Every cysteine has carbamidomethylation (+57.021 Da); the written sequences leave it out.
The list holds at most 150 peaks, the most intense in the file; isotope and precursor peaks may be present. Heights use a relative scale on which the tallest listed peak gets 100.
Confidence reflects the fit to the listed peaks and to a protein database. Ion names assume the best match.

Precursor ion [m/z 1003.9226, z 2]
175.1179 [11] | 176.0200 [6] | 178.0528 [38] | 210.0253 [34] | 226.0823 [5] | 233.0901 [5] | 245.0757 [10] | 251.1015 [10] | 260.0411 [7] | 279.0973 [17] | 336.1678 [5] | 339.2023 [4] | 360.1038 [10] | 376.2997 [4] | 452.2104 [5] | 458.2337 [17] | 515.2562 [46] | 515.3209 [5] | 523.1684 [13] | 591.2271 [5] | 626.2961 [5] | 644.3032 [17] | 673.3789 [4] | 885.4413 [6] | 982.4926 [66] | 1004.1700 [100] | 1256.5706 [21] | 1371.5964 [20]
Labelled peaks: 175.1179 y1; 245.0757 int DE; 251.1015 a2; 279.0973 b2; 339.2023 int PLQ; 360.1038 int DED; 458.2337 y4; 515.2562 y5; 523.1684 b4; 626.2961 y6-H2O; 644.3032 y6; 885.4413 y8; 982.4926 y9; 1256.5706 y11; 1371.5964 y12
Proposed sequence: YDEDIDNCPLQEGPGER
Estimated probability: 99%
PTMs: only the fixed ones; Mass error: -0.8 ppm; Intensity explained: 55%; Cleavages seen: 10 of 16; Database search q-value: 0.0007; Taxon: Mus musculus

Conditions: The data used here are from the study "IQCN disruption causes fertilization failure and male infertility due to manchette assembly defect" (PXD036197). The sample material stems from Mus musculus. Sample conditions: strain: C57BL/6J; material: testis; time: 8 weeks of age; extract: calmodulin immunoprecipitation eluate. The enzyme used for digestion was trypsin. Data were collected on Q Exactive HF. Fragment peaks have been charge-reduced to 1+ wherever their charge could be determined.